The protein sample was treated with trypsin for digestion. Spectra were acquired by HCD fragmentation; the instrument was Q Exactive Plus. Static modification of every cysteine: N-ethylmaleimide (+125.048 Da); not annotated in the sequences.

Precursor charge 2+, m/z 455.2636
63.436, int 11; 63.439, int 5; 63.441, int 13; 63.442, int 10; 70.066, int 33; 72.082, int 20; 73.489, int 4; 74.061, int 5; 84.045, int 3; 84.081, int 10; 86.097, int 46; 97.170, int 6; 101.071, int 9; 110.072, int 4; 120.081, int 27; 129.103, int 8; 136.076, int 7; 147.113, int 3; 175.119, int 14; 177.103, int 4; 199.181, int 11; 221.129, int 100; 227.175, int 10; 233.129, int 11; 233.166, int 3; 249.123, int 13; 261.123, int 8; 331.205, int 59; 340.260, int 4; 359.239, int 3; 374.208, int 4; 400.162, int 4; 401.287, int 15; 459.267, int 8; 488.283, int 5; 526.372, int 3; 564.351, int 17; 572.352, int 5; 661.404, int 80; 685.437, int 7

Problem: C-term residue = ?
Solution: Arginine, R.

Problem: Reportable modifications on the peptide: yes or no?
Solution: None.

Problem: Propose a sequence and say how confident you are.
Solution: {"TFPYLIR": 0.95}

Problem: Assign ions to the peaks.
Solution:
175.119 y1
401.287 y3
564.351 y4
661.404 y5
331.205 y5++
249.123 b2
74.061 a1
221.129 a2
199.181 internal LI-CO
227.175 internal LI
233.129 internal PY-CO
261.123 internal PY
374.208 internal PYL
70.066 imm(P)
86.097 imm(L/I)
120.081 imm(F)
136.076 imm(Y)

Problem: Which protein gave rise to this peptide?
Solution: Dual E2 ubiquitin-conjugating enzyme/E3 ubiquitin-protein ligase BIRC6 (Bruce, A0A0B4KG50), residues 1593 to 1599.

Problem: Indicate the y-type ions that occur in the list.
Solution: y1, y3, y4 and y5.

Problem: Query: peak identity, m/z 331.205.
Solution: Peak at m/z 331.205, assigned y5++: the last 5 residues (PYLIR), charge 2+.